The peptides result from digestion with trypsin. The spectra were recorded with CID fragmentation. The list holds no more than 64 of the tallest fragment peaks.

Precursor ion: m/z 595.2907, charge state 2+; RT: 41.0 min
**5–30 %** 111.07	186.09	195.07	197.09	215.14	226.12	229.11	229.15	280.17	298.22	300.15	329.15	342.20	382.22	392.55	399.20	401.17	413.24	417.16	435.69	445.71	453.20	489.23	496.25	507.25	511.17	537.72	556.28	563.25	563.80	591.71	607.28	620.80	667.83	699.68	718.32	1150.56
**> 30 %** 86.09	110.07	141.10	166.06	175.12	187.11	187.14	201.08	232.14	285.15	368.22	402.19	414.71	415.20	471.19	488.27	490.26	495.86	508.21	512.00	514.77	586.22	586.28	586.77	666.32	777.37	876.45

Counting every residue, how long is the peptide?
Length: 11 residues.

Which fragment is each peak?
110.07: imm(H), 175.12: y1, 201.08: b2, 232.14: y2, 300.15: b3, 402.19: y7^2, 445.71: y8^2, 586.28: prec-H2O^2, 586.77: prec-NH3^2, 666.32: y6

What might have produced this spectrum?
#1 EAVSHAFTDGR (highly likely, 90%)

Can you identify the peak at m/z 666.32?
Peak m/z 666.32 -> y6: the last 6 residues (AFTDGR), charge 1+.

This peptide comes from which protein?
2,3-bisphosphoglycerate-independent phosphoglycerate mutase (gpm, I3R7K1), residues 139 to 149.

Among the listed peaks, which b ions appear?
b2 and b3.